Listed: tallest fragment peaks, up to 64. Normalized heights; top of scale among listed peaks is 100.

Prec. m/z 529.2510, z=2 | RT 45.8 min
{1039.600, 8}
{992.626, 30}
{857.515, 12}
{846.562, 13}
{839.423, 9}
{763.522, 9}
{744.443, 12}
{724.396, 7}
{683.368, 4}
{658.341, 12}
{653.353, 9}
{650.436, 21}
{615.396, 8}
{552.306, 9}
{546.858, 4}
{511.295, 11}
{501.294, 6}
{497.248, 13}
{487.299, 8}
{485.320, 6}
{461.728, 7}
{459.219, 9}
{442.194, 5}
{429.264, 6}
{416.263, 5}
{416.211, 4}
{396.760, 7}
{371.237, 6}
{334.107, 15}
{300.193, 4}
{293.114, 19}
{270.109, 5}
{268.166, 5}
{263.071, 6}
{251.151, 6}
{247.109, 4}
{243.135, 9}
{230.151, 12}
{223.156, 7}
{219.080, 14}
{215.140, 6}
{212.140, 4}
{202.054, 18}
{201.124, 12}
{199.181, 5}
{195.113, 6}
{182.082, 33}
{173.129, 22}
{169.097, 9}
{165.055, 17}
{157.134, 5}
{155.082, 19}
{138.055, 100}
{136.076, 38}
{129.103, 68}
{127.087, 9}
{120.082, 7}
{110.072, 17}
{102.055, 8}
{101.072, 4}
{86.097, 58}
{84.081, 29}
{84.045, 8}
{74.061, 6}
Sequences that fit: {"AM[Oxidation]DATKLEY": "near certain"}
Mods: oxidation on M2
Chemical formula: C45H72N10O17S
Precursor mass error: +7.3 ppm
Cleavages seen: 5 of 8
Protein match: N-terminal EF-hand calcium-binding protein 3 (NECAB3, Q96P71)
Taxon: Homo sapiens
Neutral mass: 1056.487 Da
Stretches of unproven order: A1-M2, K6-E8
Assigned peaks:
74.061  immonium T
84.045  immonium E-H2O
84.081  immonium K-NH3
86.097  immonium L/I
102.055  immonium E
136.076  immonium Y
155.082  b2-CH4SO
182.082  y1
219.080  b2
270.109  b3-CH4SO
293.114  y2-H2O
334.107  b3
442.194  b5-CH4SO
497.248  p-CH4SO^2+
552.306  y4
653.353  y5
724.396  y6
839.423  y7

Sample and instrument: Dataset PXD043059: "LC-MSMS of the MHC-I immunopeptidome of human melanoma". Sample source (organism): Homo sapiens. Recorded for this sample: extract: MHC class I immunoprecipitated peptides. The peptides were not produced by a protease digestion step. Mass spectrometer used: orbitrap.